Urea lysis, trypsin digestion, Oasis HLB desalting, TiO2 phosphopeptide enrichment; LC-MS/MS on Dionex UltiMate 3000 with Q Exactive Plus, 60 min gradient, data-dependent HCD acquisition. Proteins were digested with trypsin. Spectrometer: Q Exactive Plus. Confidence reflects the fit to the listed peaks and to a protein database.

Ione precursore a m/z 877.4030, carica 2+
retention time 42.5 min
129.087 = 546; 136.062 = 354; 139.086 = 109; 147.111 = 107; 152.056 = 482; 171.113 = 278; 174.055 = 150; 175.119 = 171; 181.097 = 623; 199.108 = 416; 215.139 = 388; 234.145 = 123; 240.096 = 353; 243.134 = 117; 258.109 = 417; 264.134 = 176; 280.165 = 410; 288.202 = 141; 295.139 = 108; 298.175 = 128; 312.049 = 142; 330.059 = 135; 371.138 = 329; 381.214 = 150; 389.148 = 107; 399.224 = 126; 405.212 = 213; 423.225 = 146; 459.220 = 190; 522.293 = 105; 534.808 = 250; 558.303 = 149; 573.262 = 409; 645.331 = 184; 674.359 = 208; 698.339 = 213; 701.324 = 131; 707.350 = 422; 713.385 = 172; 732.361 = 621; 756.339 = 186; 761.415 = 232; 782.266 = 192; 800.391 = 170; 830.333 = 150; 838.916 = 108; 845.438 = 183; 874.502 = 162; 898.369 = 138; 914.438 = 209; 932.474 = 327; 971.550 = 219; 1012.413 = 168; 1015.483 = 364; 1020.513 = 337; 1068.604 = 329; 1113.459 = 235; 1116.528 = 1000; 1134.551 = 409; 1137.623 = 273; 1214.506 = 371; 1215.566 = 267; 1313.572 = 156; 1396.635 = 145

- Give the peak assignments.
  147.111 [y(1) +K] | 898.369 [y(7)] | 1012.413 [y(8) +N] | 1113.459 [y(9) +T] | 1214.506 [y(10) +T] | 1313.572 [y(11) +V] | 756.339 [y(13)++ +PT] | 243.134 [b(2) +EL] | 459.220 [y(4)-H3PO4] | 573.262 [y(5)-H3PO4] | 701.324 [y(6)-H3PO4] | 782.266 [y(6)-NH3] | 800.391 [y(7)-H3PO4] | 914.438 [y(8)-H3PO4] | 1015.483 [y(9)-H3PO4] | 1116.528 [y(10)-H3PO4] | 707.350 [y(13)-H3PO4++] | 423.225 [b(4)-H2O] | 522.293 [b(5)-H2O] | 215.139 [a(2)] | 280.165 [internal PTV-H2O] | 298.175 [internal PTV] | 399.224 [internal PTVT]

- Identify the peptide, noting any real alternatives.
  ELPTVTTNVQNS[+79.9663]QDK
Certainty: confident
Competing matches: none

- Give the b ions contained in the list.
  b2.

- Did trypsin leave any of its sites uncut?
  There are none.